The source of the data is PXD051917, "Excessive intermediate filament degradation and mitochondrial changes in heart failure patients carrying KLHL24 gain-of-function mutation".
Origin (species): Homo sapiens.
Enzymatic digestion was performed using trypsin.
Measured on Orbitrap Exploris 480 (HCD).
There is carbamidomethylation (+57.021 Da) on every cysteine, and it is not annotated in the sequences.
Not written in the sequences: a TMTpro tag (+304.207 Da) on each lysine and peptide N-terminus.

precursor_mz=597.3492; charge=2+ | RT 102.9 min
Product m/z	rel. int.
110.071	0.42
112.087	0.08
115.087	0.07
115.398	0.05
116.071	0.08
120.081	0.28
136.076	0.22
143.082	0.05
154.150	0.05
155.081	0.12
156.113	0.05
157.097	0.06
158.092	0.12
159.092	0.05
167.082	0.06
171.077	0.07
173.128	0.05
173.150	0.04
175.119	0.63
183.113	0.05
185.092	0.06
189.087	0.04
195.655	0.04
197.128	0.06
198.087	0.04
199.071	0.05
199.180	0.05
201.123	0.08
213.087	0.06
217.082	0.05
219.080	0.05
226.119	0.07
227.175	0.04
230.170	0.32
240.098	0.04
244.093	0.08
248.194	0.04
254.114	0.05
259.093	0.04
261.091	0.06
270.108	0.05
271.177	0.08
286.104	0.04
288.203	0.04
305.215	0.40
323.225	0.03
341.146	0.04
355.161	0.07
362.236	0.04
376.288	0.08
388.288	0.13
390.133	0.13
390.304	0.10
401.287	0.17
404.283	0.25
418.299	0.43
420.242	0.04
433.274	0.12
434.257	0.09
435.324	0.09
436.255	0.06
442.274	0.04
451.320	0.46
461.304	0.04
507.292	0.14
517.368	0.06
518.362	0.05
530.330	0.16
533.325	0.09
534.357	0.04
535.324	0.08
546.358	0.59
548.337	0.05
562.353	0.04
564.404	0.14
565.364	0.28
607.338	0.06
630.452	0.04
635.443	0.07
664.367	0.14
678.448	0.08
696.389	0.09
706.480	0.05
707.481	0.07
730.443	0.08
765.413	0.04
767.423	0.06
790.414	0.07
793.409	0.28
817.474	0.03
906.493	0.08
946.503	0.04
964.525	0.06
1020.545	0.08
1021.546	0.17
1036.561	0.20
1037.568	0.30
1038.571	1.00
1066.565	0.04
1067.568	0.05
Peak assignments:
175.119	y1 +R
288.203	y2 +L
401.287	y3 +L
530.330	y4 +E
790.414	y6 +ME
404.283	b1 +V
535.324	b2 +M
664.367	b3 +E
793.409	b4 +E
906.493	b5 +L
158.092	y1-NH3
271.177	y2-NH3
376.288	a1
765.413	a4
112.087	Imm-R-NH3
305.215	whole tag
Shortlist: {"VMEELLR": 0.99}
Modifications: only the fixed ones; Chemical formula: C46[13C]7H93N11[15N]2O15S; Theoretical neutral mass: 1192.6810 Da; Intensity explained: 23%; Backbone bonds with an ion: 6 of 6; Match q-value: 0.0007; Residues whose order the peaks leave open: none